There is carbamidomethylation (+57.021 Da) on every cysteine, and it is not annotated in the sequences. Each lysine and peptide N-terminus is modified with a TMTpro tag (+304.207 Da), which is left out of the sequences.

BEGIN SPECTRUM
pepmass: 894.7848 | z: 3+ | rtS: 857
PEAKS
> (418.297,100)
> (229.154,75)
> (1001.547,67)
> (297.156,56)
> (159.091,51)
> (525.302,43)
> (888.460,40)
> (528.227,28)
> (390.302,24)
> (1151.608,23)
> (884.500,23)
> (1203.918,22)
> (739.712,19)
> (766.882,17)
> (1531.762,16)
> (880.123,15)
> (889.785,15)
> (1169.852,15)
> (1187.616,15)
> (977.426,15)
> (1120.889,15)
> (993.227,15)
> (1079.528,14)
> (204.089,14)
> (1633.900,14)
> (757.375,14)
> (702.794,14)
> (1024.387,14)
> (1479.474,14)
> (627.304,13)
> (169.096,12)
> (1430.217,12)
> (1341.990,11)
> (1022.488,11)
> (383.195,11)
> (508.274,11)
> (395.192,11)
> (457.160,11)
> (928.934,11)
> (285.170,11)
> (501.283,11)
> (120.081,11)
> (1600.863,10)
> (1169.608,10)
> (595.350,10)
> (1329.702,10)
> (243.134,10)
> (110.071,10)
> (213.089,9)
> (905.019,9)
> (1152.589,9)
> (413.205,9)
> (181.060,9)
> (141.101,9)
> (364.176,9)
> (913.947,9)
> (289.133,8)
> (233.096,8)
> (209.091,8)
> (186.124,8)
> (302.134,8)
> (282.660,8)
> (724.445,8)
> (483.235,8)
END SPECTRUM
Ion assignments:
  229.154 y2
  525.302 y5
  418.297 b1
  888.460 b5
  1001.547 b6
  1187.616 b7
  1531.762 b10
  508.274 y5-NH3
  1169.608 b7-H2O
  390.302 a1
  141.101 int(PA-CO)
  169.096 int(PA)
  243.134 int(EI)
  297.156 int(PAQ)
  302.134 int(SVD)
  413.205 int(PESV)
  528.227 int(PESVD)
  159.091 immonium W
ID: IPEDEIWQSEPESVDVPAQPI
Probability: 90%
Modified residues: only the fixed ones | Formula: C114[13C]7H185N25[15N]2O41 | Share of listed intensity explained: 51% | Cleavages seen: 7 of 20 | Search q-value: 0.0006 | Protein match: Amine oxidase [flavin-containing] B (MAOB, P27338) | Protein's organism: Homo sapiens | Termini: one end was not made by the enzyme

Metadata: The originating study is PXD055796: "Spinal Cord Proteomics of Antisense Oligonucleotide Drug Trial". Sample source (organism): Homo sapiens. Conditions of this sample: run type: fraction series; material: spinal cord tissue; extract: high-pH reversed-phase peptide fraction; fraction: 55. Peptides were produced with trypsin as the protease. MS2 spectra: HCD, acquired on Orbitrap Astral.